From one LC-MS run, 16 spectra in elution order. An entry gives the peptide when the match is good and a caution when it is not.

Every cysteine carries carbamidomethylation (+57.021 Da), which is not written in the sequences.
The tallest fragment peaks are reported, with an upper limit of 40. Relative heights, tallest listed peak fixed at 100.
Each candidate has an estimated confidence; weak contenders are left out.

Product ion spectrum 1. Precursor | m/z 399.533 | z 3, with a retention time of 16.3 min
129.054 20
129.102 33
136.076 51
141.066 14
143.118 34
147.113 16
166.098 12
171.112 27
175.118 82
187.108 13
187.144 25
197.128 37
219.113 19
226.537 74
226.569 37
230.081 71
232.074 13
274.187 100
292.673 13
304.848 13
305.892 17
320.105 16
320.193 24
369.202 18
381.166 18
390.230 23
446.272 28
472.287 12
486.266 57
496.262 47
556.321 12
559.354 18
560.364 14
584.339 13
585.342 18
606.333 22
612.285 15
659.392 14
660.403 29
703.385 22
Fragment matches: 175.12: y1; 232.07: b2; 496.26: y4
Proposed peptides:
  ACVQEIPSHR (outside chance)
Measured neutral mass: 1195.577 Da

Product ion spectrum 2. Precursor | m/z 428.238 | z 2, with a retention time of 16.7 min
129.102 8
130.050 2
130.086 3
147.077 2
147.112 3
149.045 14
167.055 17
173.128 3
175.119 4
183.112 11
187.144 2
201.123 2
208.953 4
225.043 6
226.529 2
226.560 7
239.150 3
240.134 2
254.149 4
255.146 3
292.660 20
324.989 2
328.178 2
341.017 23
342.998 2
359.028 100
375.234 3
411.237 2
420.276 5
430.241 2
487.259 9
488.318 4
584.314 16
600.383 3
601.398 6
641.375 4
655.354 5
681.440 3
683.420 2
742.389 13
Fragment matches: 173.13: a2; 175.12: y1; 183.11: b2-H2O; 201.12: b2; 254.15: b3-H2O; 255.15: y2-NH3; 292.66: y5(2+); 328.18: y6(2+); 584.31: b6; 655.35: y6; 742.39: y7
Proposed peptides:
  LSATPNPR (uncertain)
  LASTPNPR (outside chance)
Measured neutral mass: 854.461 Da

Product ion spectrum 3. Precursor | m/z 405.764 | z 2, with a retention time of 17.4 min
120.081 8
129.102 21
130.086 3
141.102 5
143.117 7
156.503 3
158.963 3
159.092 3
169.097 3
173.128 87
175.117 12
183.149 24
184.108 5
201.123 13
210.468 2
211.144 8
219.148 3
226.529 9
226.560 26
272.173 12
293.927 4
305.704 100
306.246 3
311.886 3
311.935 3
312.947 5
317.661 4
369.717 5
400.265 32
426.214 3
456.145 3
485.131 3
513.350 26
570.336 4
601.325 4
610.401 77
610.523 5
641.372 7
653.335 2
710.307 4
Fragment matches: 173.13: a2; 175.12: y1; 183.15: internal LP-CO; 201.12: b2; 211.14: internal LP; 272.17: y2; 305.70: y5(2+); 400.27: y3; 513.35: y4; 610.40: y5
Proposed peptides:
  SLPIKPR (probable)
Mods: none | Measured neutral mass: 809.513 Da

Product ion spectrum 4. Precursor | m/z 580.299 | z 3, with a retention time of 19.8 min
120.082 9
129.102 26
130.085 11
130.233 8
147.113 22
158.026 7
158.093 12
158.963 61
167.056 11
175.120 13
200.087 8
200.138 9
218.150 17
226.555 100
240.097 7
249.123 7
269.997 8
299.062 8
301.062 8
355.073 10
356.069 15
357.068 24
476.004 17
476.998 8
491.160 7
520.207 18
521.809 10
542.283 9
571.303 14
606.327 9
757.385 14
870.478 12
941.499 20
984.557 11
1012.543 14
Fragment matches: no assignments
Proposed peptides: unidentified
Measured neutral mass: 1737.875 Da

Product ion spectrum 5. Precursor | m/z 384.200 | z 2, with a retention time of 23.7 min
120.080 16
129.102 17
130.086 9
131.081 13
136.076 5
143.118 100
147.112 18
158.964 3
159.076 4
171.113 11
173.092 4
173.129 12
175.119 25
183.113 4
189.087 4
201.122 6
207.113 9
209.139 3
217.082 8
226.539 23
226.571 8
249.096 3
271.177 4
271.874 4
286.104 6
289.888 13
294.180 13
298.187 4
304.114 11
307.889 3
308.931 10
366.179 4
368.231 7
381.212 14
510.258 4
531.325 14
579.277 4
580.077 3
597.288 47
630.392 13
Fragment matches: 120.08: immonium F; 129.10: y1-H2O; 130.09: y1-NH3; 143.12: a2; 147.11: y1; 171.11: b2; 173.13: internal LS-CO; 183.11: internal LS-H2O; 189.09: internal SE-CO; 201.12: internal LS; 217.08: internal SE; 286.10: internal SES-H2O; 294.18: y2; 304.11: internal SES; 381.21: y3; 510.26: y4; 579.28: y5-H2O; 597.29: y5
Proposed peptides:
  GLSESFK (probable)
Mods: none | Measured neutral mass: 766.385 Da

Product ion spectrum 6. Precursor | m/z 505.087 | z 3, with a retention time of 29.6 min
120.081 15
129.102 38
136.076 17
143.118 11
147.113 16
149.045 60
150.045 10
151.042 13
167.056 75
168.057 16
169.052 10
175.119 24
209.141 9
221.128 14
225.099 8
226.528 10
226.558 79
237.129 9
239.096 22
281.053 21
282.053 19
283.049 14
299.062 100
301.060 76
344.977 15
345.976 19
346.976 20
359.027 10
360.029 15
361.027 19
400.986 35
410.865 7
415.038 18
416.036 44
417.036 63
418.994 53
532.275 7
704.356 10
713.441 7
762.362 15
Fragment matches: no assignments
Proposed peptides: no reliable match
Measured neutral mass: 1512.239 Da

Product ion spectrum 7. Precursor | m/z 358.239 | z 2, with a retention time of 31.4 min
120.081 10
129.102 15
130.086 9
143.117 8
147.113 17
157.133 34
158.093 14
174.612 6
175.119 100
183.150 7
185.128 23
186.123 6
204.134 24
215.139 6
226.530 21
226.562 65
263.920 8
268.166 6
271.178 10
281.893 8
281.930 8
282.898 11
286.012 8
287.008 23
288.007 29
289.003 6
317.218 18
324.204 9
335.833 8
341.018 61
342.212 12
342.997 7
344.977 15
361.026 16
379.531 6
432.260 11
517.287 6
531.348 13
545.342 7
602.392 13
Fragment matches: 129.10: y1-H2O; 130.09: y1-NH3; 147.11: y1; 157.13: a2; 185.13: b2; 186.12: y2-H2O; 204.13: y2; 268.17: b3-H2O; 317.22: y3; 531.35: y5; 602.39: y6
Proposed peptides:
  LATLIGK (probable)
Mods: none | Measured neutral mass: 714.463 Da

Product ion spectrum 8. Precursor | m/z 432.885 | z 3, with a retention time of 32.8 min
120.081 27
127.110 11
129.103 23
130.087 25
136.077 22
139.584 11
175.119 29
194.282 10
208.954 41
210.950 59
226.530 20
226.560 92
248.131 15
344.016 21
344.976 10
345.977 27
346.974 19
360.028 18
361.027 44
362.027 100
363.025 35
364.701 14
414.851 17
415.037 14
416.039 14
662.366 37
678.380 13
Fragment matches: no assignments
Proposed peptides: unassigned
Measured neutral mass: 1295.633 Da

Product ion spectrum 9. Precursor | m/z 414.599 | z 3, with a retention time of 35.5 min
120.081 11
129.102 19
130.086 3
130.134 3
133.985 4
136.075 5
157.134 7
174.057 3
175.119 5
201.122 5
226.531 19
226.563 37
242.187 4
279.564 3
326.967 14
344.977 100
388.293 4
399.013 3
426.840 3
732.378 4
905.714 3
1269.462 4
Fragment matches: no assignments
Proposed peptides: no reliable match
Measured neutral mass: 1240.775 Da

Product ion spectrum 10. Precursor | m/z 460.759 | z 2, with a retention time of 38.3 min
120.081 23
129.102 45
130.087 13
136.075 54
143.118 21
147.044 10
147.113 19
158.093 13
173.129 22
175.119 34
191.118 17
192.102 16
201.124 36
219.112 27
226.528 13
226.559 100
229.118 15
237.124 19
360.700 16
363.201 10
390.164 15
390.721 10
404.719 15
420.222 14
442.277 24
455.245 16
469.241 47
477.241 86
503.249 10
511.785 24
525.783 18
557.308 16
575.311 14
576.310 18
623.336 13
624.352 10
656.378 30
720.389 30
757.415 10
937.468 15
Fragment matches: 129.10: y1-H2O; 130.09: y1-NH3; 136.08: immonium Y; 147.11: y1; 173.13: a2; 201.12: b2; 360.70: y6(2+); 390.16: internal PYE; 503.25: internal PYEL; 623.34: y5; 720.39: y6
Proposed peptides:
  ISPYELAK (uncertain)
Measured neutral mass: 919.503 Da

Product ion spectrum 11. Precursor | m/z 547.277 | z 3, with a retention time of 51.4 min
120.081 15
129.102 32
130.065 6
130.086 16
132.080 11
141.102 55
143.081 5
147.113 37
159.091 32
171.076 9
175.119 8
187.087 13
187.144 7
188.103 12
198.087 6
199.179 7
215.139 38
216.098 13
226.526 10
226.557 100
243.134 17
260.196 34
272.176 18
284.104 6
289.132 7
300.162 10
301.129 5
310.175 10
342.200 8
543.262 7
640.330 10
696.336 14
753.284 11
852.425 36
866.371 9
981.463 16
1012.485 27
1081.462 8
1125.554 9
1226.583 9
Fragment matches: no assignments
Proposed peptides: no confident match
Measured neutral mass: 1638.809 Da

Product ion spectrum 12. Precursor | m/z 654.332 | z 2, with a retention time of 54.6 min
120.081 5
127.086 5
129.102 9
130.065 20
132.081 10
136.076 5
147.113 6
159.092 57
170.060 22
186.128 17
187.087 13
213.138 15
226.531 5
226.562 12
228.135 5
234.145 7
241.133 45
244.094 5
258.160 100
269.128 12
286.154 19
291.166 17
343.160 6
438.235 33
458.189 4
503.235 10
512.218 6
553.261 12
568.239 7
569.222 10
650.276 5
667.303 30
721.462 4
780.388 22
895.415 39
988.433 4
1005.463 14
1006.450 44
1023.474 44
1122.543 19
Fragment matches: no assignments
Proposed peptides: no reliable match
Measured neutral mass: 1306.649 Da

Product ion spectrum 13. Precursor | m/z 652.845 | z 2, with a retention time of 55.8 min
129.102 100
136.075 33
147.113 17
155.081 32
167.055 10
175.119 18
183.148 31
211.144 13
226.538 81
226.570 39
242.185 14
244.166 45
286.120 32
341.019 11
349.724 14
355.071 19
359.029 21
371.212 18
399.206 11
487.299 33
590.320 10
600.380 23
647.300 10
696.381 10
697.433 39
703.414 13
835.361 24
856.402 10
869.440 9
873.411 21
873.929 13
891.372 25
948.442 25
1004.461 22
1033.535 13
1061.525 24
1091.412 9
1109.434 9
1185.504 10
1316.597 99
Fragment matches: no assignments
Proposed peptides: no confident match
Measured neutral mass: 1303.675 Da

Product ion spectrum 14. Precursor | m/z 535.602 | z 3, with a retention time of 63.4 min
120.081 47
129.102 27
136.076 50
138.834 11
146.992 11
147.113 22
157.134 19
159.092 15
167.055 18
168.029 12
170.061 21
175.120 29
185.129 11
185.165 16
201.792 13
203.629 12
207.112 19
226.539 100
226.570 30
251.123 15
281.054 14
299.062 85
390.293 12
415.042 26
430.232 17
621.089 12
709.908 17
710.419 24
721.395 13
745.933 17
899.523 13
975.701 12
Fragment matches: no assignments
Proposed peptides: no reliable match
Measured neutral mass: 1603.784 Da

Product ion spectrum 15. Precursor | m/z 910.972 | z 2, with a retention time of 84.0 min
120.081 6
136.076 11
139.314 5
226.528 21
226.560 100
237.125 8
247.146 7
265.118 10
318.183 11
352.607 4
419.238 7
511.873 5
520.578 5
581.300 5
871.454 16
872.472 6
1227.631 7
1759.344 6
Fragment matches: 120.08: immonium F; 136.08: immonium Y; 247.15: b2; 318.18: b3; 871.45: y8; 1227.63: y12
Proposed peptides:
  VFAYIDAGLPDGIQVDK (probable)
Mods: none | Measured neutral mass: 1819.929 Da

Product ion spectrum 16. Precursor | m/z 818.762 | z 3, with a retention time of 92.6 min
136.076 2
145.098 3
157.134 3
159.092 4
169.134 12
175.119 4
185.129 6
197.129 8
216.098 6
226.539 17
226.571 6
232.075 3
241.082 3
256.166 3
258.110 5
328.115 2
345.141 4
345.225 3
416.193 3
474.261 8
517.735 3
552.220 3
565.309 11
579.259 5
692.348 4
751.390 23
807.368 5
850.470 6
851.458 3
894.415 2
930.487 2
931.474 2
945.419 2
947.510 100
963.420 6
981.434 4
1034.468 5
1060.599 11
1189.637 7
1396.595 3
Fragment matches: no assignments
Proposed peptides: unidentified
Measured neutral mass: 2453.264 Da
A peptide near this m/z would explain some peaks: LAACYLDSSASQELPVWGYGLR (3+), giving 175.12: y1; 185.13: b2; 256.17: b3; 345.23: y3; 565.31: y5; 579.26: b5; 692.35: b6; 751.39: y6; 807.37: b7; 947.51: y8; 981.43: b9; 1060.60: y9; 1189.64: y10

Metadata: The biological source of the sample is Fomitopsis pinicola. Protease used: trypsin. What were the spectra measured on? Orbitrap Exploris 480.